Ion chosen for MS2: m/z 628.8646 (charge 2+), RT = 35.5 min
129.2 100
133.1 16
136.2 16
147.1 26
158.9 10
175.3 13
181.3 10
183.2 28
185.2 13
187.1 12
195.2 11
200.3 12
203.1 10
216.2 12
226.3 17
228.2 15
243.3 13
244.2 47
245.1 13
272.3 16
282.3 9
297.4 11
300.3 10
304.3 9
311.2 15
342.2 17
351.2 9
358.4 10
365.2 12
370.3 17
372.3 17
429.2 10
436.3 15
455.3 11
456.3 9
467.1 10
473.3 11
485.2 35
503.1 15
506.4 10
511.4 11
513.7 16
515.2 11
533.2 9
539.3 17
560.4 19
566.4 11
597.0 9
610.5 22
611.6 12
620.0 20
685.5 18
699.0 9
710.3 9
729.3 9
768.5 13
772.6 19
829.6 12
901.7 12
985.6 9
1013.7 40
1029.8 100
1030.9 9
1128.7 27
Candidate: KVGAELSVTGAPK
Estimated confidence: 0.99
Competing matches: -
Modified residues: none; Calculated monoisotopic mass: 1255.7136 Da; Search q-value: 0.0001; Source protein: CHAD domain-containing protein (DR_2614, Q9RR82); Protein positions: 46-58; Organism: Deinococcus radiodurans; Observed mass: 1255.715 Da; Order taken from the database: G3-A4, L6-S7, G10-A11
Interpreted peaks: 147.1 is y1, 244.2 is y2, 372.3 is y4, 473.3 is y5, 772.6 is y8, 901.7 is y9, 1029.8 is y11, 1128.7 is y12, 228.2 is b2, 485.2 is b5, 685.5 is b7, 1013.7 is b11, 129.2 is y1-H2O, 226.3 is y2-H2O, 455.3 is y5-H2O, 200.3 is a2, 620.0 is precursor-H2O²⁺, 1030.9 is y11 M+1

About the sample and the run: The proteins had been digested by trypsin. Fragment ions were generated by HCD. Fragment tolerance: 0.5 m/z.